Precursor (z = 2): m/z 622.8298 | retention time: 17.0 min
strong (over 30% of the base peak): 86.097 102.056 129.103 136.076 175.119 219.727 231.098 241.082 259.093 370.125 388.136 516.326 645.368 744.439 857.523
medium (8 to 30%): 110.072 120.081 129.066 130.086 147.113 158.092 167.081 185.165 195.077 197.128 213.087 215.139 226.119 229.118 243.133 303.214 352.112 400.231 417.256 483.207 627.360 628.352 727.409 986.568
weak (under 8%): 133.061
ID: EEELVEVNKR, 99%
Mods: none
Theoretical neutral mass: 1243.6408 Da
Mass error: +3.4 ppm
Cleavages seen: 8 of 9
What each peak is: 86.097 Imm-L/I, 102.056 a1, 158.092 y1-NH3, 175.119 y1, 215.139 int(EL-CO), 229.118 int(VE), 231.098 a2, 241.082 b2-H2O, 243.133 int(EL), 259.093 b2, 303.214 y2, 370.125 b3-H2O, 388.136 b3, 400.231 y3-NH3, 417.256 y3, 483.207 b4-H2O, 516.326 y4, 627.360 y5-H2O, 645.368 y5, 727.409 y6-NH3, 744.439 y6, 857.523 y7, 986.568 y8

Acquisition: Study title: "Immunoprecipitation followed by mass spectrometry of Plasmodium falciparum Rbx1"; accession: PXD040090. The sample originates from Plasmodium falciparum 3D7. Recorded for this sample: genotype: episomal PfRbx1-myc expression; treatment: Myc-Trap immunoprecipitation; extract: anti-Myc immunoprecipitate eluate. Proteolytic enzyme: trypsin. The instrument in this experiment was Q Exactive HF; ions were fragmented by HCD.